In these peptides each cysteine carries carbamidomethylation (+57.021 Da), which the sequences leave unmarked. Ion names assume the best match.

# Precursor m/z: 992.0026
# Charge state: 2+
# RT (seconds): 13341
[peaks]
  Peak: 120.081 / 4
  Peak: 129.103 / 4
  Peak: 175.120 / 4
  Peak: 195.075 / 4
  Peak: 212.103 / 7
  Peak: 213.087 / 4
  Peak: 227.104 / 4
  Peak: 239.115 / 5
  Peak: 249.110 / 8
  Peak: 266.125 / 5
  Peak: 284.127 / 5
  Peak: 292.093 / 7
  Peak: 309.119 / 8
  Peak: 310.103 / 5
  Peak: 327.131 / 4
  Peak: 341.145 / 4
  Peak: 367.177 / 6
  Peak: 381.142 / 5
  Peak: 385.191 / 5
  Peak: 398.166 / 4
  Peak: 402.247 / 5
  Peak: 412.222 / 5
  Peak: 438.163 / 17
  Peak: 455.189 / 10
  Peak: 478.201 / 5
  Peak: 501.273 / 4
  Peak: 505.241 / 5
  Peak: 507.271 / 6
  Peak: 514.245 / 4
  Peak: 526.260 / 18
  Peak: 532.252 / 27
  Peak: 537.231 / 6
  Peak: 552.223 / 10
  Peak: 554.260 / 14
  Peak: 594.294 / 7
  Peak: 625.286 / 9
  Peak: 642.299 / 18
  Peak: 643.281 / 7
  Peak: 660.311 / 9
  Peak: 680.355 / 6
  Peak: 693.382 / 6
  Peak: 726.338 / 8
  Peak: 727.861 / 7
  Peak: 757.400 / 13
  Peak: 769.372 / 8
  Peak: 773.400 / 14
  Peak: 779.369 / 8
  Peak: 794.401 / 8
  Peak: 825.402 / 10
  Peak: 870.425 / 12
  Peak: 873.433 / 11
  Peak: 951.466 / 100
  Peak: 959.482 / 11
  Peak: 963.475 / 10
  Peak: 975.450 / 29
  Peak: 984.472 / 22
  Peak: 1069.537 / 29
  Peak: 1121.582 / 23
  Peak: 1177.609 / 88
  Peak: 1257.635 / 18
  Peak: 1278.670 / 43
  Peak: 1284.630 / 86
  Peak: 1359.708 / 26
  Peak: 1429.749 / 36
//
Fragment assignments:
532.252 y4
660.311 y5
773.400 y6
959.482 y8
1257.635 y11
1429.749 y13
212.103 b2
327.131 b3
398.166 b4
455.189 b5
554.260 b6
625.286 b7
726.338 b8
514.245 y4-H2O
642.299 y5-H2O
643.281 y5-NH3
1069.537 y9-H2O
195.075 b2-NH3
309.119 b3-H2O
310.103 b3-NH3
381.142 b4-NH3
438.163 b5-NH3
537.231 b6-NH3
779.369 b9-H2O
526.260 a6
284.127 internal-PDA
341.145 internal-PDAG
507.271 internal-IQHQ
120.081 F immonium
Assignment: NPDAGVATAVQSVIQHQTF (confidence 99%)
Elemental formula: C86H135N25O29; Monoisotopic mass: 1981.9858 Da; Precursor error: +2.5 ppm; Share of listed intensity explained: 35%; Neutral mass: 1981.991 Da

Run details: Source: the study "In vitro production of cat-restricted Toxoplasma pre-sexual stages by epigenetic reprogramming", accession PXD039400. Organisms in this study: Homo sapiens and Toxoplasma gondii RH. Infected human fibroblasts were lysed in cell lysis buffer. Proteins were stacked on a NuPAGE gel and digested in-gel with trypsin. NanoLC-MS/MS used a 200 cm µPAC column, a 360-min gradient and a Q Exactive HF. Conditions of this sample: strain: RH AP2XII-1 mAID / AP2XI-2 mAID; material: infected human foreskin fibroblast cells; genotype: AP2XII-1 and AP2XI-2 conditional double knockdown (auxin-inducible degron); treatment: indole-3-acetic acid (AP2 depletion); time: 48 h; medium: DMEM with 10% fetal bovine serum. Digestion: trypsin. Spectra were acquired on Q Exactive HF.